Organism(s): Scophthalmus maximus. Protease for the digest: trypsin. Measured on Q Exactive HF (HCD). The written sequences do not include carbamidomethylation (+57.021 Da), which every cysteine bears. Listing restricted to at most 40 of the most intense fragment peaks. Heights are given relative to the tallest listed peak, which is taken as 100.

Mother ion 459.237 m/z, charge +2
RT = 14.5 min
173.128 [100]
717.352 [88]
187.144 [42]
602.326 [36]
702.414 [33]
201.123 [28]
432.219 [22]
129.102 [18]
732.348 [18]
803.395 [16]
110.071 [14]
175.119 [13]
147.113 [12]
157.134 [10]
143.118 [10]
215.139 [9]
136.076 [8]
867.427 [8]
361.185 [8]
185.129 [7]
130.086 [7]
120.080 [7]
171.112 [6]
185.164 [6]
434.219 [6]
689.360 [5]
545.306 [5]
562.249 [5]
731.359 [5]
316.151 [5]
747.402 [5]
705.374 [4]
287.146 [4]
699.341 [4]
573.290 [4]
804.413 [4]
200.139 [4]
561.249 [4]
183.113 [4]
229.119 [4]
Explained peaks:
- 143.118: int. GL-CO
- 157.134: int. LA-CO
- 171.112: int. GL
- 173.128: a2
- 175.119: y1
- 183.113: b2-H2O
- 185.129: int. LA
- 201.123: b2
- 229.119: int. LD
- 316.151: b3
- 361.185: y3
- 432.219: y4
- 545.306: y5
- 602.326: y6
- 699.341: y7-H2O
- 717.352: y7
Leading candidate: SLDGLAGER
Reliability: very high
PTMs: none
Chemical formula: C37H64N12O15
Matched intensity: 58%
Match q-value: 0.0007
Neutral mass: 916.459 Da